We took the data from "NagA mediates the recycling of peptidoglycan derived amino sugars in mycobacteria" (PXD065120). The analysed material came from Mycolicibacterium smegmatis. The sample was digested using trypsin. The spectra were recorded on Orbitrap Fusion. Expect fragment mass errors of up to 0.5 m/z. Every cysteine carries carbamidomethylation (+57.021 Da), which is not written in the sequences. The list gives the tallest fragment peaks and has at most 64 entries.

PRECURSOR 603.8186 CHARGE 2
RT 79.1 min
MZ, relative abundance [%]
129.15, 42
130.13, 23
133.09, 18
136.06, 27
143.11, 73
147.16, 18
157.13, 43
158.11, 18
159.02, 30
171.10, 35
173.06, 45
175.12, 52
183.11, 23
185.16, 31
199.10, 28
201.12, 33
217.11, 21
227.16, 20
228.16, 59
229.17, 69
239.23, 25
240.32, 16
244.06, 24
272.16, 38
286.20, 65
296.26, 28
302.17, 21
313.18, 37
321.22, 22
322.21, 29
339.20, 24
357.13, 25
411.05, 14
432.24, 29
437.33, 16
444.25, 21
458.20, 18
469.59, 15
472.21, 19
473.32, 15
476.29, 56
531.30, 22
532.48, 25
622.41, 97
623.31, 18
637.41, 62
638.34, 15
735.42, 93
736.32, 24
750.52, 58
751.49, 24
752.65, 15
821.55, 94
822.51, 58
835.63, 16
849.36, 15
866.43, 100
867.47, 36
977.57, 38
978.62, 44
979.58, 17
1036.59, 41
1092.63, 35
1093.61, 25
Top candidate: GLGLMIGNEFR [almost certain, 99%]
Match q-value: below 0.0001
Observed mass: 1205.623 Da
Ion assignments:
143.11,a2
157.13,y1-H2O
171.10,b2
175.12,y1
228.16,b3
322.21,y2
444.25,a5
472.21,b5
622.41,y5
623.31,y5 13C
735.42,y6
736.32,y6 13C
866.43,y7
867.47,y7 13C
1036.59,y9